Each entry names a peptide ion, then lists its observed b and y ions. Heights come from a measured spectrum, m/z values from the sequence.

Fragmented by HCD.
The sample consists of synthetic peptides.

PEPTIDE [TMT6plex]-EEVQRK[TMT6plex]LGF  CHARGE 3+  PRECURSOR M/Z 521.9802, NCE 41
166.086 160 <y1>
223.108 110 <y2>
359.213 320 <b1>
425.279 40 <y5++>
436.245 120 <b5++>
488.255 999 <b2>
538.843 210 <y7++>
587.324 529 <b3>
603.364 220 <y8++>
693.450 230 <y4>
715.382 210 <b4>
871.484 170 <b5>

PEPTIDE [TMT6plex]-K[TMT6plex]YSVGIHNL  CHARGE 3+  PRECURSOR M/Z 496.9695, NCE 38
132.102 20 <y1>
246.145 40 <y2>
375.749 20 <b2++>
383.204 40 <y3>
419.265 100 <b3++>
468.800 90 <b4++>
497.310 999 <b5++>
553.852 649 <b6++>
622.382 40 <b7++>
679.403 10 <b8++>
993.613 80 <b5>
1106.697 30 <b6>

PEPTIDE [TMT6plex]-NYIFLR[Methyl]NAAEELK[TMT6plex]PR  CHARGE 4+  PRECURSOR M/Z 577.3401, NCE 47
175.119 470 <y1>
248.176 110 <y4+++>
272.172 430 <y2>
315.218 40 <y3++>
344.213 659 <b1>
371.760 200 <y4++>
436.282 140 <y5++>
500.803 30 <y6++>
507.276 999 <b2>
525.819 40 <b6++>
536.322 60 <y7++>
571.840 80 <y8++>
582.840 50 <b7++>
618.359 70 <b8++>
620.361 619 <b3>
628.862 110 <y9++>
653.877 50 <b9++>
711.414 40 <b14+++>
718.398 170 <b10++>
742.514 40 <y4>
767.429 290 <b4>
782.920 50 <b11++>
871.556 30 <y5>
880.513 70 <b5>
1000.599 40 <y6>
1071.636 30 <y7>
1142.673 20 <y8>
1256.716 30 <y9>

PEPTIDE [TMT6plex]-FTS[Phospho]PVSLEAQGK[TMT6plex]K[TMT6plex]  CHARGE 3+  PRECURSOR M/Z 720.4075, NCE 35
367.270 30 <y2++>
376.276 370 <y1>
377.239 420 <b1>
395.781 160 <y3++>
459.810 180 <y4++>
478.286 220 <b2>
495.329 480 <y5++>
559.850 140 <y6++>
616.392 130 <y7++>
645.285 20 <b3>
659.908 360 <y8++>
709.443 70 <y9++>
733.534 40 <y2>
757.969 999 <y10++>
790.555 250 <y3>
841.406 40 <b5>
918.614 100 <y4>
989.651 140 <y5>
1118.693 90 <y6>
1231.777 70 <y7>
1318.809 70 <y8>
1514.931 20 <y10>

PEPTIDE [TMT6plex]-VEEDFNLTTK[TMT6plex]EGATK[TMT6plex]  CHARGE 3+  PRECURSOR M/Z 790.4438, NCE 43
329.239 659 <b1>
376.276 529 <y1>
458.281 509 <b2>
477.323 280 <y2>
546.345 60 <y6++>
548.361 110 <y3>
587.324 210 <b3>
596.869 70 <y7++>
605.382 410 <y4>
647.393 70 <y8++>
702.351 999 <b4>
703.935 40 <y9++>
734.425 230 <y5>
818.453 40 <b10++>
834.490 50 <y11++>
849.419 190 <b5>
882.975 40 <b11++>
963.462 350 <b6>
1076.546 90 <b7>
1091.682 30 <y6>
1177.594 40 <b8>
1192.730 40 <y7>

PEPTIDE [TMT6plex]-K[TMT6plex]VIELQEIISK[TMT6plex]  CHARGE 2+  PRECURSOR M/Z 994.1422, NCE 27
376.276 579 <y1>
463.308 999 <y2>
576.392 649 <y3>
587.428 649 <b1>
649.908 350 <b7++>
686.497 500 <b2>
689.476 420 <y4>
706.450 490 <b8++>
762.992 390 <b9++>
799.581 360 <b3>
806.508 230 <b10++>
818.518 230 <y5>
928.623 490 <b4>
946.577 270 <y6>
1041.707 230 <b5>
1059.661 320 <y7>
1169.766 150 <b6>
1188.704 290 <y8>
1298.808 330 <b7>
1301.788 270 <y9>
1400.856 400 <y10>
1411.892 270 <b8>
1524.977 390 <b9>
1612.009 150 <b10>

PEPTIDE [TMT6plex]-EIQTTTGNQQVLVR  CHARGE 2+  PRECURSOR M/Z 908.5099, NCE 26
175.119 679 <y1>
274.187 100 <y2>
359.213 999 <b1>
387.271 190 <y3>
472.297 799 <b2>
486.340 90 <y4>
600.355 669 <b3>
614.398 80 <y5>
701.403 340 <b4>
742.457 70 <y6>
802.451 320 <b5>
856.500 80 <y7>
903.498 220 <b6>
913.521 320 <y8>
960.520 90 <b7>
1014.569 330 <y9>
1074.563 100 <b8>
1115.617 370 <y10>
1202.621 110 <b9>
1216.664 539 <y11>
1330.680 130 <b10>
1344.723 589 <y12>
1429.748 210 <b11>
1457.807 490 <y13>
1542.833 100 <b12>
1641.901 210 <b13>

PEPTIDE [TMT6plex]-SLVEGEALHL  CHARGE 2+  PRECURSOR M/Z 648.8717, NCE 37
269.161 999 <y2>
317.202 100 <b1>
382.245 60 <y3>
430.286 170 <b2>
453.282 30 <y4>
529.355 270 <b3>
583.324 60 <b9++>
639.346 20 <y6>
658.397 260 <b4>
715.419 170 <b5>
768.389 10 <y7>
844.461 709 <b6>
915.498 979 <b7>
1028.583 420 <b8>

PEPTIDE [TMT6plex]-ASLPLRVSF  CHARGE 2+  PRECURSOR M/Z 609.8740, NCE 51
166.086 120 <y1>
253.118 70 <y2>
301.207 270 <b1>
388.239 919 <b2>
434.284 30 <b6++>
501.323 999 <b3>
508.288 30 <y4>
598.376 60 <b4>
621.372 20 <y5>
711.460 70 <b5>
718.425 50 <y6>
831.509 10 <y7>
918.541 20 <y8>

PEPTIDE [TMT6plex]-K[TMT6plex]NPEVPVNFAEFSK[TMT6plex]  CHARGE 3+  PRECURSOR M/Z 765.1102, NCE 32
294.218 10 <b1++>
351.239 100 <b2++>
376.276 120 <y1>
399.766 20 <b3++>
463.308 270 <y2>
464.287 999 <b4++>
513.821 959 <b5++>
562.347 200 <b6++>
587.428 60 <b1>
610.376 350 <y3>
611.882 290 <b7++>
634.348 110 <y9++>
668.903 430 <b8++>
683.882 10 <y10++>
701.471 90 <b2>
739.419 330 <y4>
742.437 200 <b9++>
777.956 140 <b10++>
810.456 350 <y5>
842.477 130 <b11++>
916.011 30 <b12++>
927.566 200 <b4>
957.524 150 <y6>
959.527 20 <b13++>
1026.635 340 <b5>
1071.567 220 <y7>
1170.636 50 <y8>
1222.756 40 <b7>
1267.688 330 <y9>
1336.799 30 <b8>
1366.757 30 <y10>
1592.852 10 <y12>

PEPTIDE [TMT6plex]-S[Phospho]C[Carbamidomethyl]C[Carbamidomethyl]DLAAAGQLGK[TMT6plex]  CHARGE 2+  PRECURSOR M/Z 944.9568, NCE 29
376.276 290 <y1>
397.169 180 <b1>
433.297 430 <y2>
546.381 260 <y3>
557.199 10 <b2>
674.440 80 <y4>
717.230 30 <b3>
731.461 310 <y5>
802.498 310 <y6>
832.257 230 <b4>
873.536 320 <y7>
944.573 999 <y8>
1016.378 100 <b6>
1057.657 260 <y9>
1087.415 80 <b7>
1158.452 50 <b8>
1172.684 50 <y10>
1332.714 30 <y11>
1343.532 20 <b10>
1492.745 60 <y12>
1513.638 10 <b12>

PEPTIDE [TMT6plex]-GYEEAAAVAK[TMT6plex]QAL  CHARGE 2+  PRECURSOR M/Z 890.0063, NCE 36
132.102 20 <y1>
287.192 420 <b1>
331.198 20 <y3>
450.255 390 <b2>
579.298 579 <b3>
688.456 470 <y4>
708.340 779 <b4>
724.911 999 <b10++>
759.493 659 <y5>
779.377 599 <b5>
788.940 979 <b11++>
824.459 549 <b12++>
850.414 759 <b6>
858.561 310 <y6>
921.452 949 <b7>
929.598 330 <y7>
1000.635 260 <y8>
1020.520 689 <b8>
1071.672 220 <y9>
1091.557 330 <b9>
1200.715 140 <y10>
1329.758 100 <y11>
1492.821 70 <y12>

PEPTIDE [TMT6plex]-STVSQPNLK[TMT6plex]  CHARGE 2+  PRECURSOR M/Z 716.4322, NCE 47
317.202 699 <b1>
376.276 759 <y1>
418.250 999 <b2>
517.318 609 <b3>
603.403 160 <y3>
604.350 579 <b4>
700.456 749 <y4>
732.409 330 <b5>
915.546 80 <y6>
943.505 50 <b7>